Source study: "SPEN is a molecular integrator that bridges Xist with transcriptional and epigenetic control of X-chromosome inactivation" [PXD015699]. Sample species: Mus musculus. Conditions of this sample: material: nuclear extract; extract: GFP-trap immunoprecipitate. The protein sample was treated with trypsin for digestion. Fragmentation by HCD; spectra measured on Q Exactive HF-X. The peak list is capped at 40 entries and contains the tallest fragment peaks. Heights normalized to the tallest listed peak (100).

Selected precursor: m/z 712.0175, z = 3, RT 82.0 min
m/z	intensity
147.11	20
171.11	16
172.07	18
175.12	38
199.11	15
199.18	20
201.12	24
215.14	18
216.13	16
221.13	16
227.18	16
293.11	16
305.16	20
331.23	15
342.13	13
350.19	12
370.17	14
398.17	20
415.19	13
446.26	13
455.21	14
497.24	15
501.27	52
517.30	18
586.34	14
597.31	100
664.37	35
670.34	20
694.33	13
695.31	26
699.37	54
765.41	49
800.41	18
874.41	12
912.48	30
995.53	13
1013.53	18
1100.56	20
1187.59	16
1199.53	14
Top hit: NGSGVVFGQTSSTFTFADLAK (secure, 99%)
PTMs: none | Theoretical neutral mass: 2133.0378 Da | Mass error: -3.4 ppm
Assignments:
147.11	20	y1
171.11	16	?
172.07	18	b2
175.12	38	?
199.11	15	?
199.18	20	?
201.12	24	y2-NH3
215.14	18	?
216.13	16	?
221.13	16	?
227.18	16	?
293.11	16	?
305.16	20	?
331.23	15	y3
342.13	13	?
350.19	12	?
370.17	14	?
398.17	20	b5-NH3
415.19	13	b5
446.26	13	y4
455.21	14	?
497.24	15	b6-NH3
501.27	52	?
517.30	18	y5
586.34	14	?
597.31	100	?
664.37	35	y6
670.34	20	?
694.33	13	?
695.31	26	?
699.37	54	?
765.41	49	y7
800.41	18	?
874.41	12	?
912.48	30	y8
995.53	13	y9-H2O
1013.53	18	y9
1100.56	20	y10
1187.59	16	y11
1199.53	14	?
Apparently also in the isolation window: SKPEDLPSDNDILIVYELTPTPEQK, charge 4, m/z 711.12; its peaks: 216.13 [b2], 501.27 [y4], 670.34 [b6], 699.37 [y6], 800.41 [y7]